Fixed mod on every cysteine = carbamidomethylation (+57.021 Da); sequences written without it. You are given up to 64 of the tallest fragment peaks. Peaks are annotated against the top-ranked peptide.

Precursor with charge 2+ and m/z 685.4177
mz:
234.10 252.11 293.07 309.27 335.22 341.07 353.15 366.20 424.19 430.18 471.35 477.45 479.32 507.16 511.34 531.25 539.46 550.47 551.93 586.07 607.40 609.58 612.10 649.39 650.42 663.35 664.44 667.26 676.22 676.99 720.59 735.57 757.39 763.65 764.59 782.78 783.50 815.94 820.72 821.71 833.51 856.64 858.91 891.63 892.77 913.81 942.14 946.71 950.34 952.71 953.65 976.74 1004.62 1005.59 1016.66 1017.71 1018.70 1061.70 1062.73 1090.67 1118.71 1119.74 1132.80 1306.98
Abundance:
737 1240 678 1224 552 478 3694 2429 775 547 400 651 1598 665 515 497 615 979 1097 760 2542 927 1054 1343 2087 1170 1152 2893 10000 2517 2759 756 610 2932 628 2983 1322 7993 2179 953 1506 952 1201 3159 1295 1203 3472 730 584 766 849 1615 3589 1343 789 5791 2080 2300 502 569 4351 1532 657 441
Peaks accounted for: 252.11 [y2], 309.27 [y3], 335.22 [b3-H2O], 353.15 [b3], 366.20 [y4], 424.19 [b4], 479.32 [y5], 550.47 [y6], 607.40 [y7], 650.42 [b6], 676.22 [precursor-H2O²⁺], 720.59 [y8], 735.57 [a7], 763.65 [b7], 764.59 [b7+i], 833.51 [y9], 891.63 [b9], 892.77 [b9+i], 946.71 [y10], 1004.62 [b10], 1005.59 [b10+i], 1017.71 [y11], 1018.70 [y11+i], 1061.70 [b11], 1062.73 [b11+i], 1090.67 [a12], 1118.71 [b12], 1119.74 [b12+i], 1132.80 [y12]
Peptide matches:
- R(+10)ADAILLGAIGGPK(+8) 0.99
Chemical formula: C48[13C]12H106N12[15N]6O17
Bond coverage: 11 of 13
From protein: 3-isopropylmalate dehydrogenase (leuB, P65100)
Precursor neutral mass: 1368.821 Da

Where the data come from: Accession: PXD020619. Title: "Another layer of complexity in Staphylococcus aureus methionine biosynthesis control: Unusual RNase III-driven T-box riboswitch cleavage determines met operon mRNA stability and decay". The sample was obtained from Staphylococcus aureus subsp. aureus str. Newman. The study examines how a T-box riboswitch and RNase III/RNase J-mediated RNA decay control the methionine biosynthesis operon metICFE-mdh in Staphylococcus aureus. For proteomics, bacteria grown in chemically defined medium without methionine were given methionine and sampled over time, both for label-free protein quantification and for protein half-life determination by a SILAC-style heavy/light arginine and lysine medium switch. Sample conditions: strain: Newman; material: cells; medium: chemically defined medium without methionine; treatment: methionine addition after methionine deprivation; dose: 10 mM methionine. Cleaved with trypsin. Fragment tolerance: 0.5 m/z.